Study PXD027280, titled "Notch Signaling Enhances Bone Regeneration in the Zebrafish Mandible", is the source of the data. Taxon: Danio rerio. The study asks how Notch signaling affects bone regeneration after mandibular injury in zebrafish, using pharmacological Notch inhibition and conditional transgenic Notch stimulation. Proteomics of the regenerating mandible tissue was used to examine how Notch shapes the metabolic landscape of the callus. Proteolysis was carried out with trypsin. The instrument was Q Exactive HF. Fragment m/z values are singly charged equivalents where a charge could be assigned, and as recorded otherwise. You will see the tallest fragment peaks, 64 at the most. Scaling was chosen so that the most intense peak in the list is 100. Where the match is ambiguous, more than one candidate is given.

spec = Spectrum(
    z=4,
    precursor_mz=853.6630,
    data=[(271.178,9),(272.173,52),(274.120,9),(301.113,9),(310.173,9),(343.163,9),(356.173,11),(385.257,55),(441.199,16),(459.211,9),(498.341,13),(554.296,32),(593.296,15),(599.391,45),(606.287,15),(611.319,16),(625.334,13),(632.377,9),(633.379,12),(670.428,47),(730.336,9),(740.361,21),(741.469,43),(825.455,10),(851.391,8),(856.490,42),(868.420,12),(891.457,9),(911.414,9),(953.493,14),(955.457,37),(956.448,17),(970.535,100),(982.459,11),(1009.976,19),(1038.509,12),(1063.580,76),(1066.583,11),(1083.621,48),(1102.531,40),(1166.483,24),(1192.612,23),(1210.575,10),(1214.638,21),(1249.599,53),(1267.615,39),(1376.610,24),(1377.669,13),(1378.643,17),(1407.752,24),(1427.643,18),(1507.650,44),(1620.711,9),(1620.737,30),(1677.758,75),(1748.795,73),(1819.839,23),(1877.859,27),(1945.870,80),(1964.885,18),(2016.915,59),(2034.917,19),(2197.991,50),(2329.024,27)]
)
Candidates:
  AFHMDYYHTPLMIGAAGSAYMINDAATILPR (prob. 0.99)
Formula: C154H231N39O43S3
Theoretical neutral mass: 3410.6250 Da
Precursor mass error: -0.6 ppm
Intensity explained: 58%
Bond coverage: 20 of 30
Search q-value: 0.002
From protein: Vitellogenin 7 precursor (vtg7, A3KMS4)
Order not shown by the fragments: A1-H3, M4-T9, P10-L11, G17-S18, P30-R31
What each peak is:
272.173: y2
301.113: internal-NDA
343.163: internal-IND
356.173: b3
385.257: y3
498.341: y4
599.391: y5
670.428: y6
741.469: y7
856.490: y8
970.535: y9
982.459: b18^2
1066.583: y10-17
1083.621: y10
1166.483: b9
1376.610: b11
1507.650: b12
1620.737: b13
1677.758: b14
1748.795: b15
1819.839: b16
1945.870: b18-18
2016.915: b19-18
2034.917: b19
2197.991: b20
2329.024: b21